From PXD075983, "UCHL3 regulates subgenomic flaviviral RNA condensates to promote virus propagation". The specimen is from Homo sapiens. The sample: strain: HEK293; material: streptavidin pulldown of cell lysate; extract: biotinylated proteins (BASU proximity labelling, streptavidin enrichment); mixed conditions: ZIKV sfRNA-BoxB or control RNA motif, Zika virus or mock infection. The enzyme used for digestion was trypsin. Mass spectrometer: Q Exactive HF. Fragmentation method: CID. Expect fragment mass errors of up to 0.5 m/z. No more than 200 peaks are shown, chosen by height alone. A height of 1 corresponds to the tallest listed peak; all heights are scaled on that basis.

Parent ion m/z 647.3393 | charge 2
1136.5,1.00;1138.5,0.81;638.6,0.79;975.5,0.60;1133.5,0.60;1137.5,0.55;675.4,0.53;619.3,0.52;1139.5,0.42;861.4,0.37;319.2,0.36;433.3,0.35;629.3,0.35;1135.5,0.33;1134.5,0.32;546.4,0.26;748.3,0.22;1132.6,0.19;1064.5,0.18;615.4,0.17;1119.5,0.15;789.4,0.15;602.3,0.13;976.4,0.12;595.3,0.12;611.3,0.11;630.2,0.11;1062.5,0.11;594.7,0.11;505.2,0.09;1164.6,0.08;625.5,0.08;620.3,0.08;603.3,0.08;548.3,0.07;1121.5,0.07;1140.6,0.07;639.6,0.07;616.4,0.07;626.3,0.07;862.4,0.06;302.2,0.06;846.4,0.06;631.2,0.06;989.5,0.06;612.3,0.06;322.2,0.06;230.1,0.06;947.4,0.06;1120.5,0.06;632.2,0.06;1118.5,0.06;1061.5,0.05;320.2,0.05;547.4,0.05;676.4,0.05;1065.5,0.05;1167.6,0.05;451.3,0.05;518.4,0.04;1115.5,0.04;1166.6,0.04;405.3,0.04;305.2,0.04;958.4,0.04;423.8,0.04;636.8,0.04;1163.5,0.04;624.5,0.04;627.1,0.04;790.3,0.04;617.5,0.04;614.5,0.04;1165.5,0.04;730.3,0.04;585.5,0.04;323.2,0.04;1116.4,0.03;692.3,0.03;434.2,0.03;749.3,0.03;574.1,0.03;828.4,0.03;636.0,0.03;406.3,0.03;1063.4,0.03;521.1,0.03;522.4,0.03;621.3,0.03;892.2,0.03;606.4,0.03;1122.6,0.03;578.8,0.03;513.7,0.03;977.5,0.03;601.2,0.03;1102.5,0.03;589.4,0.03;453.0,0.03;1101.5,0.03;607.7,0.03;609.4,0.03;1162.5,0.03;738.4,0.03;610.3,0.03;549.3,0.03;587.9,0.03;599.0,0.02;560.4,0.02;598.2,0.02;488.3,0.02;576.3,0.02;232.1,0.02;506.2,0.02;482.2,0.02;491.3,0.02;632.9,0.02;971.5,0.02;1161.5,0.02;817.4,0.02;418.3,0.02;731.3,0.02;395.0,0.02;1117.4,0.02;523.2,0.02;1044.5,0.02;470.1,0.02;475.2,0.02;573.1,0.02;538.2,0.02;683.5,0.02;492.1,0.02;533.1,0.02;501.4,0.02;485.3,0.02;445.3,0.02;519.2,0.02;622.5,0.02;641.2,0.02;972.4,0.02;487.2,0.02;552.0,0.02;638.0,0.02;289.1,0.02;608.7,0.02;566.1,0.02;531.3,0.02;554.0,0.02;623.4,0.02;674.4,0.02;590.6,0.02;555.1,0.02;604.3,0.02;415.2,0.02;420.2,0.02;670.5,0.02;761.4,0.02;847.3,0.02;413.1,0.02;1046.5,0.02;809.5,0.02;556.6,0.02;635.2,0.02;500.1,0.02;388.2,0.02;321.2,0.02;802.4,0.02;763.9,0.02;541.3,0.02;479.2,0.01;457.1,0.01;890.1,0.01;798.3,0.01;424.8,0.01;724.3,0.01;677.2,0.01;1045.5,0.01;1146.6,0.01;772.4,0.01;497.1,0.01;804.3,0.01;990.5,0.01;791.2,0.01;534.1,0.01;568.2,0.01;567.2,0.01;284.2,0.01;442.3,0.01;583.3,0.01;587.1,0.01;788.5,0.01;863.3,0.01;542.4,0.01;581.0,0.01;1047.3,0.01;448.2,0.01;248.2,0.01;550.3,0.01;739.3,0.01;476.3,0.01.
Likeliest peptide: (+304.21)-QIENGESGR (confidence 99%)
Formula: C46[13C]7H89N15[15N]2O20
Calculated monoisotopic mass: 1292.6645 Da
Mass error: -0.4 ppm
Explained intensity: 37%
Bond coverage: 8 of 8
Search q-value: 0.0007
Species: Homo sapiens
Neutral mass: 1292.664 Da
Residues whose order the peaks leave open: none
Assignments: 232.1 = y2 | 302.2 = y3-NH3 | 319.2 = y3 | 405.3 = a1 | 433.3 = b1 | 434.2 = b1+i | 505.2 = y5 | 506.2 = y5+i | 518.4 = a2 | 546.4 = b2 | 547.4 = b2+i | 601.2 = y6-H2O | 602.3 = y6-NH3 | 619.3 = y6 | 620.3 = y6+i | 638.6 = p-H2O²⁺ | 675.4 = b3 | 676.4 = b3+i | 730.3 = y7-H2O | 748.3 = y7 | 749.3 = y7+i | 789.4 = b4 | 790.3 = b4+i | 828.4 = b5-H2O | 846.4 = b5 | 847.3 = b5+i | 861.4 = y8 | 862.4 = y8+i | 975.5 = b6 | 976.4 = b6+i | 1044.5 = b7-H2O | 1062.5 = b7 | 1063.4 = b7+i | 1101.5 = b8-H2O | 1102.5 = b8-NH3 | 1119.5 = b8 | 1120.5 = b8+i